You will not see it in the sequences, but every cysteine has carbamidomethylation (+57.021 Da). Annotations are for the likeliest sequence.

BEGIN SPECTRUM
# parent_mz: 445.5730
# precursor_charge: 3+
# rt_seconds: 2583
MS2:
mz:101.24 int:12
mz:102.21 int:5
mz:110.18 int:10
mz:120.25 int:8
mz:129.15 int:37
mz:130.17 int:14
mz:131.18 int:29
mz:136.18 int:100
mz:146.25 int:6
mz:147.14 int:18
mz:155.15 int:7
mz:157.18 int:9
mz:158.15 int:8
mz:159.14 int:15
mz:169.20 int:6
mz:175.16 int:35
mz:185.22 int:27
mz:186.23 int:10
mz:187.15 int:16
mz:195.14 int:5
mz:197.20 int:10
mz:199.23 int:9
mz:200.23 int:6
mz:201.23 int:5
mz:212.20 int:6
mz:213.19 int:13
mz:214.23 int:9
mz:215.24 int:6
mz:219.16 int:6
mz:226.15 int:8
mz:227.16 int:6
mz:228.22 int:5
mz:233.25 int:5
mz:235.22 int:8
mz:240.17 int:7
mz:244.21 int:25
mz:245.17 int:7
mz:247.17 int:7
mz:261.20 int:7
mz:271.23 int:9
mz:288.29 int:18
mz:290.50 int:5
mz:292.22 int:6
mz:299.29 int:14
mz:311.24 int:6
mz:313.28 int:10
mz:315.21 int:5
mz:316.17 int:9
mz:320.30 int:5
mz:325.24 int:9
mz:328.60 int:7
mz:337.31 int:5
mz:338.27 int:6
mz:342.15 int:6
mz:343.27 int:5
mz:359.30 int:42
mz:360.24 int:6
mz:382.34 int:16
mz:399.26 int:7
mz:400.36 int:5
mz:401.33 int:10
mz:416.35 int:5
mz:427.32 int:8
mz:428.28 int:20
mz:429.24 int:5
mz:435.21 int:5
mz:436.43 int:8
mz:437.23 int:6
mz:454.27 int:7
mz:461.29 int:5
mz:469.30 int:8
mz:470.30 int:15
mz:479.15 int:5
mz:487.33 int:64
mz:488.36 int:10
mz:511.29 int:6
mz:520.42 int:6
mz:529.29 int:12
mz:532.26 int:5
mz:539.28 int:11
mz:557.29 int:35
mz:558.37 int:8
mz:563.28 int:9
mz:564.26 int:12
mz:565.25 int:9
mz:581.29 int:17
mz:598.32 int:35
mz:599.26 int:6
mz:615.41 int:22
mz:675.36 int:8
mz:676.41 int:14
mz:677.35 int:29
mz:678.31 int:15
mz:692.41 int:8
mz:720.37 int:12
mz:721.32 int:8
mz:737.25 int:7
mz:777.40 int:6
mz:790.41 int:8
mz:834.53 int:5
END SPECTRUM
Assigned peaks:
175.16 → y1
288.29 → y2
359.30 → y3
487.33 → y4
244.21 → y4^2
615.41 → y5
454.27 → y7^2
313.28 → b3
428.28 → b4
557.29 → b5
720.37 → b6
581.29 → b10^2
271.23 → y2-17
469.30 → y4-18
470.30 → y4-17
598.32 → y5-17
101.24 → a1
157.18 → y1-18 or b3^2
136.18 → immonium Y
360.24 → y3 M+1
429.24 → b4 M+1
488.36 → y4 M+1
558.37 → b5 M+1
599.26 → y5-17 M+1
Sequence: KIADEYQQALR
Confidence: 99%
Modifications: none
Formula: C58H95N17O19
Calculated mass: 1333.6990 Da
Matched intensity: 43%
Neutral mass: 1333.697 Da

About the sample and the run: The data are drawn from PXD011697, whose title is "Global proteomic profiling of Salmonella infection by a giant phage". Derived from Salmonella phage SPN3US. Digestion was done with trypsin. The mass spectrometer was Orbitrap Fusion Lumos. The fragment scans are low resolution (about ±0.5 m/z).